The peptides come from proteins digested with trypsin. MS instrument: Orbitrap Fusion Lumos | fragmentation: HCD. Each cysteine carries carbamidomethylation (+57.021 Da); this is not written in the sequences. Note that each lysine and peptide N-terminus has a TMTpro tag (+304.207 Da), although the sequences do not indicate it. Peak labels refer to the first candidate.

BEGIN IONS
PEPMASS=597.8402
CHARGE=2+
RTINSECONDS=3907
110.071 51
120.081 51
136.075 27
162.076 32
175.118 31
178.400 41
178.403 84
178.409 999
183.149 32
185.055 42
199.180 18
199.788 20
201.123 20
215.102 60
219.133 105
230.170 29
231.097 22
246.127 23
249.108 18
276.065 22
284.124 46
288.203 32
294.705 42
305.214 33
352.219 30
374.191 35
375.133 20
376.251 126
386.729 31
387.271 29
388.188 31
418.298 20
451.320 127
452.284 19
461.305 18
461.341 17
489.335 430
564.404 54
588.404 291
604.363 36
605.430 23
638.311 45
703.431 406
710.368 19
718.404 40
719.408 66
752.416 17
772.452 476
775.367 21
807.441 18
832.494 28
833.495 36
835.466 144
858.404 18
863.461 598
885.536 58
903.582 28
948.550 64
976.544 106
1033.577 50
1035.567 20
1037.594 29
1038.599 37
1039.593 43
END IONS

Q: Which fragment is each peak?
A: y2 +IS 219.133 | b1 +A 376.251 | b2 +I 489.335 | b3 +V 588.404 | b4 +D 703.431 | b5 +C 863.461 | b6 +I 976.544 | y2-H2O 201.123 | a2 461.341 | a5 835.466 | a6 948.550 | int. VDC 375.133 | whole tag 305.214

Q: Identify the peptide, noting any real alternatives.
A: AIVDCIIS
Reliability: very strong

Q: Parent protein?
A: Coatomer subunit gamma-2 (COPG2, Q9UBF2), residues 416 to 423; the same sequence is also encoded elsewhere (other genes: 1).